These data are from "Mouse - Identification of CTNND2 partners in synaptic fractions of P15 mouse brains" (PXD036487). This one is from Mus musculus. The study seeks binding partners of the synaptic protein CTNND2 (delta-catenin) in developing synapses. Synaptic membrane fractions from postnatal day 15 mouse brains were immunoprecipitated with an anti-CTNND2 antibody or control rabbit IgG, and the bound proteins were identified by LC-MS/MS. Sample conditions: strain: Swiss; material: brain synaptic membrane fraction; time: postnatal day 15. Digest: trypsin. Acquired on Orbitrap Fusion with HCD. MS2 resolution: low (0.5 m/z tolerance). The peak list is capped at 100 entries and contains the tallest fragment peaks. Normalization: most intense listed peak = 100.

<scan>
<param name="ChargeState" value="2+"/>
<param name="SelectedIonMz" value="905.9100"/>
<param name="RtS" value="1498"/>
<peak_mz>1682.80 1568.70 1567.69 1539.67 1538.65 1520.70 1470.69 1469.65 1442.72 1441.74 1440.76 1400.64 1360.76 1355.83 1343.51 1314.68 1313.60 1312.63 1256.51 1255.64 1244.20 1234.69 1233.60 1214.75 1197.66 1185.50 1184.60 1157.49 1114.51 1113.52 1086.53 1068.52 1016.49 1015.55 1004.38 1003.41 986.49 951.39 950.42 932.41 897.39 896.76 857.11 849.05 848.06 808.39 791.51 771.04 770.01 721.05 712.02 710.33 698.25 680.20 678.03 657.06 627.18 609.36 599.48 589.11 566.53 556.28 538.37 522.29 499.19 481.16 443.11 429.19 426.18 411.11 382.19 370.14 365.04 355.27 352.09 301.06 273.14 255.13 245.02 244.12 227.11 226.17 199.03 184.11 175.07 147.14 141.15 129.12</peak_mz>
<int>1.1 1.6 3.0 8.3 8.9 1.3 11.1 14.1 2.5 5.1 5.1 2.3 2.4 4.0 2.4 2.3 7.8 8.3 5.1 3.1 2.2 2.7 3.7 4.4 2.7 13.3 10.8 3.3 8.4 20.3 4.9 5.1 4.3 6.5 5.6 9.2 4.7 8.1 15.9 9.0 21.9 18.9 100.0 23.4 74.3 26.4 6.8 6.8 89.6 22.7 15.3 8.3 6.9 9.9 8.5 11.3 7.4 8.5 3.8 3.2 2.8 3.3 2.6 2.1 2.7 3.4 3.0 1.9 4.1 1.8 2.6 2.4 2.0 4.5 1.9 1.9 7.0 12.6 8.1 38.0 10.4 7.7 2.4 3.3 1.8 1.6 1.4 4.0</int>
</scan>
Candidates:
* GGSAPEGAAYAAPRGSS(+79.97)PK: 99%
Formula: C73H116N23O29P
Theoretical neutral mass: 1809.8047 Da
Mass error: +0.4 ppm
Intensity explained: 70%
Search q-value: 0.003
Protein match: Catenin delta-2 (Ctnnd2, O35927)
Residues: 280-298
Organism: Mus musculus
Order not shown by the fragments: G1-A4, P13-R14
Annotated peaks: 129.12 is y1-H2O, 147.14 is y1, 184.11 is b3-H2O, 226.17 is y2-H2O, 227.11 is y2-NH3, 244.12 is y2, 255.13 is b4-H2O, 273.14 is b4, 352.09 is b5-H2O, 370.14 is b5, 411.11 is y3, 499.19 is b6, 556.28 is b7, 609.36 is b8-H2O, 627.18 is b8, 657.06 is y13^2+, 680.20 is b9-H2O, 698.25 is b9, 710.33 is y7-H3PO4, 721.05 is y15-H3PO4^2+, 770.01 is y15^2+, 808.39 is y7, 857.11 is precursor-H3PO4^2+, 896.76 is precursor-H2O^2+, 932.41 is b11, 950.42 is y9, 951.39 is y9 iso1, 1003.41 is b12, 1004.38 is b12 iso1, 1015.55 is y10-H3PO4, 1016.49 is y10-H3PO4 iso1, 1086.53 is y11-H3PO4, 1113.52 is y10, 1114.51 is y10 iso1, 1157.49 is y12-H3PO4, 1184.60 is y11, 1214.75 is y13-H3PO4, 1255.64 is y12, 1256.51 is b14, 1312.63 is y13, 1313.60 is b15, 1314.68 is b15 iso1, 1343.51 is y14-H3PO4, 1400.64 is b16, 1440.76 is y15-H3PO4, 1469.65 is b17-H3PO4, 1470.69 is b17-H3PO4 iso1, 1520.70 is y15-H2O, 1538.65 is y15, 1539.67 is y15 iso1, 1567.69 is b17, 1568.70 is b17 iso1